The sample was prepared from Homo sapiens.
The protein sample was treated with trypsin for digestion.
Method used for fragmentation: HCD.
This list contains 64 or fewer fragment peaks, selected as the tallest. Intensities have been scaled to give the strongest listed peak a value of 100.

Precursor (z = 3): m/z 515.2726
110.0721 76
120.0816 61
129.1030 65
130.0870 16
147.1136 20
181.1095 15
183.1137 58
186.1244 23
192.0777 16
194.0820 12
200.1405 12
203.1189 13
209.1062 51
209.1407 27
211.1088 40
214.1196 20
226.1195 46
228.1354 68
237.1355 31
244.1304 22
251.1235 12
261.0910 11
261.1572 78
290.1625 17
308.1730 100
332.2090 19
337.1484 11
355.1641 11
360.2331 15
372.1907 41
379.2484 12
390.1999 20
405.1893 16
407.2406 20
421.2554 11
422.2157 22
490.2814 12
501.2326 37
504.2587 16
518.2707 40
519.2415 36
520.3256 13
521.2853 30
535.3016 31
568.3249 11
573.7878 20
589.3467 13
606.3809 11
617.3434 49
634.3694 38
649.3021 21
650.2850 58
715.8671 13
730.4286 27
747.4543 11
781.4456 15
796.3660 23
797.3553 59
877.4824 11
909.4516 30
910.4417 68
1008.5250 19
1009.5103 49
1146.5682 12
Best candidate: LNVAHVLFMQ[+0.9840]ENK
Estimated confidence: very strong
Modified residues: deamidation on Q10
Monoisotopic mass: 1542.7864 Da
Mass error: +6.2 ppm
Bonds covered: 11 of 12
Neutral mass: 1542.796 Da
Annotation:
  308.17 internal VAH
  261.16 y2
  110.07 imm(H)
  228.14 b2
  910.44 y7
  129.10 y1-H2O
  120.08 imm(F)
  797.36 y6
  650.29 y5
  209.11 internal AH
  1009.51 y8
  617.34 b6-NH3
  372.19 y3-H2O
  211.11 b2-NH3
  518.27 b5-NH3
  634.37 b6
  501.23 y4-H2O
  519.24 y4
  535.30 b5
  237.14 internal HV
  209.14 internal HV-CO
  730.43 b7-NH3
  186.12 internal NV-CO
  244.13 y2-NH3
  422.22 internal NVAH
  390.20 y3
  407.24 internal VAHV
  573.79 y9++
  147.11 y1
  214.12 internal NV
  130.09 y1-NH3
  181.11 internal AH-CO
  360.23 internal VLF
  715.87 y12++
  1146.57 y9
  200.14 a2
  251.12 y4-H2O++
  747.45 b7
  421.26 internal AHVL
  261.09 internal MQ[+0.9840]